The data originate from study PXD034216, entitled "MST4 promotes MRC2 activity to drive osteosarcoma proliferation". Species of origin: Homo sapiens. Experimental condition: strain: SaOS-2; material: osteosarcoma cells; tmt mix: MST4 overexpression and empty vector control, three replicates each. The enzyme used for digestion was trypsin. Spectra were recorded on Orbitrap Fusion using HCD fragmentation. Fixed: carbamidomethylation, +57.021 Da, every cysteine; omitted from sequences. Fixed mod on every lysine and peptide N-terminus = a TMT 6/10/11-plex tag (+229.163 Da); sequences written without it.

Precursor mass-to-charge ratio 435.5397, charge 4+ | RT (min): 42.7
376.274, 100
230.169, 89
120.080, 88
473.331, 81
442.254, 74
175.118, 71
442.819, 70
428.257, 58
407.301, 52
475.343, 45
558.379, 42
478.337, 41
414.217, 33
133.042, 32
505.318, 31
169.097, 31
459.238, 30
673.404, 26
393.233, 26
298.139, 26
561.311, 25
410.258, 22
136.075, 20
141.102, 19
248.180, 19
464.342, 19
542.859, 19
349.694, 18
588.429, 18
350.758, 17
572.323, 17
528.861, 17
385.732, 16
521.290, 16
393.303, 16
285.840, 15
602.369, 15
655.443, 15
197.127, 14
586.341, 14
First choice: KLLAAEPLS[Dehydrated]K
Confidence: 0.90
Mods: dehydration on S9
Elemental formula: C73[13C]12H146N15[15N]3O19
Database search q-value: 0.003
Protein match: Procollagen galactosyltransferase 1 (COLGALT1, Q8NBJ5)
Position in protein: 508-517
Taxon: Homo sapiens
Measured neutral mass: 1738.130 Da
Residues whose order the peaks leave open: K1-L2, L8-S9
Ion assignments: 230.169 cleaved tag, 298.139 internal-AEP, 350.758 b(2)(2+), 376.274 y(1), 407.301 b(3)(2+), 428.257 y(6)(2+), 442.819 b(4)(2+), 478.337 b(5)(2+), 542.859 b(6)(2+), 558.379 y(3)